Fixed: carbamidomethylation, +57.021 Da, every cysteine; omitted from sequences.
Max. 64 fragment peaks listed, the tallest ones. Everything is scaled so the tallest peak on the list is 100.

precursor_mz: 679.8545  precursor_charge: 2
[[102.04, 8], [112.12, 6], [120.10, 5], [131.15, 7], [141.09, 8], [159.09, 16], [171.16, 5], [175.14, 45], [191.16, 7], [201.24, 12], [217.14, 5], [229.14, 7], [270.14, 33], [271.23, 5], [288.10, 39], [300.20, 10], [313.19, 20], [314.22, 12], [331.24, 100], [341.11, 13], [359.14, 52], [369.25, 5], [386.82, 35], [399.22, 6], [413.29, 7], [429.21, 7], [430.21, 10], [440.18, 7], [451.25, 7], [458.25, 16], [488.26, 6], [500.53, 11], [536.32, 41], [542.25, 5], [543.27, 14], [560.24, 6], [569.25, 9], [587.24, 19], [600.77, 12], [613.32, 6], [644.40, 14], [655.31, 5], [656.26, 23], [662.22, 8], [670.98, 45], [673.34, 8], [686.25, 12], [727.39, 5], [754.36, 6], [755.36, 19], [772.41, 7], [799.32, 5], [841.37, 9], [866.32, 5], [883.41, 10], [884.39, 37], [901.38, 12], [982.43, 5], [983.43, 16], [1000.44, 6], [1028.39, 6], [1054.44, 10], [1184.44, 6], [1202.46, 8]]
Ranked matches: {"ASEAVEVINDRR": "99%"}
Precursor error: -0.4 ppm
Share of listed intensity explained: 82%
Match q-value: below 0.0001
Taxon: Salmonella phage
Annotated peaks: 175.14 [y1], 331.24 [y2], 560.24 [y4], 673.34 [y5], 772.41 [y6], 386.82 [y6²⁺], 901.38 [y7], 451.25 [y7²⁺], 536.32 [y9²⁺], 600.77 [y10²⁺], 644.40 [y11²⁺], 159.09 [b2], 288.10 [b3], 359.14 [b4], 458.25 [b5], 587.24 [b6], 686.25 [b7], 799.32 [b8], 1028.39 [b10], 1184.44 [b11], 313.19 [y2-H2O], 429.21 [y3-NH3], 542.25 [y4-H2O], 543.27 [y4-NH3], 655.31 [y5-H2O], 656.26 [y5-NH3], 754.36 [y6-H2O], 755.36 [y6-NH3], 883.41 [y7-H2O], 884.39 [y7-NH3], 982.43 [y8-H2O], 983.43 [y8-NH3], 141.09 [b2-H2O], 270.14 [b3-H2O], 341.11 [b4-H2O], 440.18 [b5-H2O], 569.25 [b6-H2O], 131.15 [a2], 430.21 [a5], 670.98 [prec-H2O²⁺]

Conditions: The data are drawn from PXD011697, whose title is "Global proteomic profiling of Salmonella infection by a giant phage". The sample originates from Salmonella phage SPN3US. Conditions of this sample: material: cells; medium: M9CA medium with glucose. Protein cleavage by trypsin. The experiment used Orbitrap Fusion Lumos as its mass spectrometer. Low-resolution MS/MS; allow 0.5 m/z on fragment masses.